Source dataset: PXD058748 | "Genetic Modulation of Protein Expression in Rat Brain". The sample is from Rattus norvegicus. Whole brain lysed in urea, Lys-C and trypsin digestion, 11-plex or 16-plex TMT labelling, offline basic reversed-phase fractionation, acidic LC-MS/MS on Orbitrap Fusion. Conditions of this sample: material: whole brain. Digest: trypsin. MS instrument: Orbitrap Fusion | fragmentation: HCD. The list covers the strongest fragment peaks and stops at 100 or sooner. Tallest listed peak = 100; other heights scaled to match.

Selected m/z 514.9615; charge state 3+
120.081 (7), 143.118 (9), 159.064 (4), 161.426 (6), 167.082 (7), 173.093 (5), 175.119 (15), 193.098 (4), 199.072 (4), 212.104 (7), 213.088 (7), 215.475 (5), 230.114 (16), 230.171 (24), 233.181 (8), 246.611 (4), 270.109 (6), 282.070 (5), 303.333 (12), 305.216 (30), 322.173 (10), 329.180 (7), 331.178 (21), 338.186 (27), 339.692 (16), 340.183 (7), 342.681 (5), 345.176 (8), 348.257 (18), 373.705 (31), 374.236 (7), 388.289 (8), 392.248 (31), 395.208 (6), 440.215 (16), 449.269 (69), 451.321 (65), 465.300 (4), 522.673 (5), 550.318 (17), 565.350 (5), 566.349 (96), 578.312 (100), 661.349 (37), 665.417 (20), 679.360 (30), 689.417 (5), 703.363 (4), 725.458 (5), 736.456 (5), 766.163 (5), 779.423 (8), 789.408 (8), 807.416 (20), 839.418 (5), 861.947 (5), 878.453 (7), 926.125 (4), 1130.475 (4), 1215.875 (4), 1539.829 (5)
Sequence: (+304.21)-SGETQAVDK(+304.21)
Chance of being right: 99%
Modifications: a TMTpro tag on the N-terminus and a TMTpro tag on K9
Calculated monoisotopic mass: 1541.8546 Da
Matched intensity: 60%
Cleavages seen: 8 of 8
Protein's organism: Rattus norvegicus
Measured neutral mass: 1541.863 Da
Order not fixed by the main ion series: none
Fragment matches: int TQ-H2O (212.104), int TQ (230.114), tag ion (305.216), b_1 (392.248), b_2 (449.269), y_1 (451.321), a_3 (550.318), y_2 (566.349), b_3 (578.312), b_4-H2O (661.349), y_3 (665.417), b_4 (679.360), y_4 (736.456), a_5 (779.423), b_5-H2O (789.408), b_5 (807.416), b_6 (878.453)